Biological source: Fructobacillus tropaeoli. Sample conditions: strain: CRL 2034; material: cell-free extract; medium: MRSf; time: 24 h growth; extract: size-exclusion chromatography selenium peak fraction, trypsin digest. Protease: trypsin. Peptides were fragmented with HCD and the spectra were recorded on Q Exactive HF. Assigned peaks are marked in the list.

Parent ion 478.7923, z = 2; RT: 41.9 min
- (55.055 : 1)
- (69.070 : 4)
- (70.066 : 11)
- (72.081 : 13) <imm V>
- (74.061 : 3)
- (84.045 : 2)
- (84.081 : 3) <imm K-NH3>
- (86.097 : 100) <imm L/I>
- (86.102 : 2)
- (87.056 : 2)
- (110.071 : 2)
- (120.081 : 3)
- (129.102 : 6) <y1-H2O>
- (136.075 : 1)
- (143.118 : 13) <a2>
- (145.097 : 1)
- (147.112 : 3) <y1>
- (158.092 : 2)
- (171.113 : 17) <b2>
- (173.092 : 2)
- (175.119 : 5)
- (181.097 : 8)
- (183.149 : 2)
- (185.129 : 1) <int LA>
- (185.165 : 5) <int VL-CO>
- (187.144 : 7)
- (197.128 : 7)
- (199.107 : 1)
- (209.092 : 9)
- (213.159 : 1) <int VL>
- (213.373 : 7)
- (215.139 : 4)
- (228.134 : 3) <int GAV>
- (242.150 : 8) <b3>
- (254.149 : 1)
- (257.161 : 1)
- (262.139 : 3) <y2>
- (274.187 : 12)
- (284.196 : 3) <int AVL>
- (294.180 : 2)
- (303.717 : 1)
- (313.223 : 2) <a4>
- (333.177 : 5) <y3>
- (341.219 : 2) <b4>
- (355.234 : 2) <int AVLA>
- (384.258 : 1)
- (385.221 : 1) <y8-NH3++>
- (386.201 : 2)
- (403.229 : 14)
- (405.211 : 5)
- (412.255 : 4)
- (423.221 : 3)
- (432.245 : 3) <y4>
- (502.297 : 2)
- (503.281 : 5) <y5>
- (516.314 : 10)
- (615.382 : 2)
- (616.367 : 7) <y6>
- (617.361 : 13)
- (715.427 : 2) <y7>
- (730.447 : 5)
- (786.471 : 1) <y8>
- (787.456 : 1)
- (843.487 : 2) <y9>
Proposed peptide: IGAVLAVADK (99%)
Mods: none
Formula: C43H77N11O13
Monoisotopic mass: 955.5702 Da
Backbone bonds with an ion: 9 of 9
Species: Fructobacillus tropaeoli
Measured neutral mass: 955.570 Da
Residues whose order the peaks leave open: none
Likely interfering peptide: EPLTIEVR (2+, m/z 478.77): y1 175.119, y2 274.187, y3 403.229, y4 516.314, y5 617.361, y6 730.447